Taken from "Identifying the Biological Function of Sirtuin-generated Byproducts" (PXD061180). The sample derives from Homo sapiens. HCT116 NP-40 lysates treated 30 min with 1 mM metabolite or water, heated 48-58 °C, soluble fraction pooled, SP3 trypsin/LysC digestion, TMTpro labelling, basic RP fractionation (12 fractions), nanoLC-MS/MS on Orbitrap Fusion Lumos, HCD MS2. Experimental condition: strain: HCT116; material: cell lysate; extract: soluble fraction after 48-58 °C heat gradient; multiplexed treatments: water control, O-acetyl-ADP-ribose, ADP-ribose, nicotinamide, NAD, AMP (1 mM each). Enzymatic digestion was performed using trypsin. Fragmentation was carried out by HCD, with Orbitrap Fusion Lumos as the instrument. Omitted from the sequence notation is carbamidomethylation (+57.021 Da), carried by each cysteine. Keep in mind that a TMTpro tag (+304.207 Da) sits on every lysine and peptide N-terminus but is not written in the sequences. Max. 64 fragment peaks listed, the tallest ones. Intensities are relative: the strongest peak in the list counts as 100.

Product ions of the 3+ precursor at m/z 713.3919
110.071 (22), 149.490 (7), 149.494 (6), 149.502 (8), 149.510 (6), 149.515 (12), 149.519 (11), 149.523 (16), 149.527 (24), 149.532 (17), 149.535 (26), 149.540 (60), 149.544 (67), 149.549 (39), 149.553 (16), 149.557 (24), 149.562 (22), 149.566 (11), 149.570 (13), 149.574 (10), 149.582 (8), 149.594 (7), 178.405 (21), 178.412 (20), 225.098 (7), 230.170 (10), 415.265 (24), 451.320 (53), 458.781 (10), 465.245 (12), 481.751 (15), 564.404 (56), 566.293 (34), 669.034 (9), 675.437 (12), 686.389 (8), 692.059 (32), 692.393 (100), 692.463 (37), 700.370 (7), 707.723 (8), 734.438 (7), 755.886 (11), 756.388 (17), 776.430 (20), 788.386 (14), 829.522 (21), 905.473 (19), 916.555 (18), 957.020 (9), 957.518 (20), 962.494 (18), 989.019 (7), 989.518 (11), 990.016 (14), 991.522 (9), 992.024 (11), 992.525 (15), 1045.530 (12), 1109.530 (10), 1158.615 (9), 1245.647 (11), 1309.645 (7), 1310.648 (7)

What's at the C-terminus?
K (lysine).

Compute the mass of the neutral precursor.
First m/z − 1.00728, then × 3: 2137.154 Da.

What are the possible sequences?
1) CTPIEGM(ox)LSHQLK - 99%

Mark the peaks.
- 451.320: y(1) +K
- 564.404: y(2) +L
- 692.463: y(3) +Q
- 829.522: y(4) +H
- 415.265: y(4)²⁺
- 916.555: y(5) +S
- 458.781: y(5)²⁺
- 465.245: b(1) +C
- 566.293: b(2) +T
- 776.430: b(4) +PI
- 905.473: b(5) +E
- 962.494: b(6) +G
- 1109.530: b(7) +M(ox)
- 1309.645: b(9) +LS
- 675.437: y(3)-NH3
- 1045.530: b(7)-CH4SO
- 1158.615: b(8)-CH4SO
- 1245.647: b(9)-CH4SO
- 692.059: prec-CH4SO³⁺
- 707.723: prec-NH3³⁺
- 110.071: immonium H
- 1310.648: b(9) isotope

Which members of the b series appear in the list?
b1, b2, b4, b5, b6, b7 and b9.

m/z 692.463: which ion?
The peak at m/z 692.463 belongs to y(3), i.e. the last 3 residues (QLK), charge 1+.